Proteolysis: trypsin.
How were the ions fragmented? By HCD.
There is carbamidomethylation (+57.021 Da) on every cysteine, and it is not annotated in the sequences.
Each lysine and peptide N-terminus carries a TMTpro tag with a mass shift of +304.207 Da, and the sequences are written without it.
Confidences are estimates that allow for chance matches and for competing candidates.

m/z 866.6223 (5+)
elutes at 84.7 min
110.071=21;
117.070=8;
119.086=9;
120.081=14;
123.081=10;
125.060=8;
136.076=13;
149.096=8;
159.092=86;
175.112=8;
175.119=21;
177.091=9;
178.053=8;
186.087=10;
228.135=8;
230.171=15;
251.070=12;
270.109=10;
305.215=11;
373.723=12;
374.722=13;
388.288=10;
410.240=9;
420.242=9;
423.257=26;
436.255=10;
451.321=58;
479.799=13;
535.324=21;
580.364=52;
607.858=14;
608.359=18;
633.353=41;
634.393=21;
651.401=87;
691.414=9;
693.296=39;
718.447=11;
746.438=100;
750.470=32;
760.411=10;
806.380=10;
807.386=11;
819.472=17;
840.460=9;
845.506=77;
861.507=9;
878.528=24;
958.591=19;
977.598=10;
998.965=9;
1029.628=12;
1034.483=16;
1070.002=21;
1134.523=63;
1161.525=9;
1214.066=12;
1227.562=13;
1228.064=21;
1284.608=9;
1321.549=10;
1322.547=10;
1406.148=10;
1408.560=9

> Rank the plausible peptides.
MVVGGAQAGDSGTYHCTAAEWIQDPDGSWVQVAEK
Posterior probability: 0.99
Other candidates: none found

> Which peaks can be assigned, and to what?
110.071: imm(H); 136.076: imm(Y); 159.092: imm(W); 186.087: GGA internal; 228.135: VQ internal; 270.109: PDG internal; 305.215: tag ion; 436.255: b1; 451.321: y1; 535.324: b2; 580.364: y2; 634.393: b3; 651.401: y3; 691.414: b4; 750.470: y4; 760.411: y11(2+); 819.472: b6; 861.507: y5-NH3; 878.528: y5; 977.598: y6; 998.965: b17(2+); 1034.483: b18(2+); 1070.002: b19(2+); 1134.523: b20(2+); 1227.562: b21(2+); 1228.064: b21(2+)+i

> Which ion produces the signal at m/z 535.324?
m/z 535.324 corresponds to b2, i.e. the first 2 residues (MV), charge 1+.

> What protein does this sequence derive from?
Immunoglobulin superfamily member 8 (Igsf8, Q8R366, Mus musculus), residues 253 to 287.

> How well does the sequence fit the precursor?
With a calculated m/z of 866.6225, the error comes to -0.3 ppm.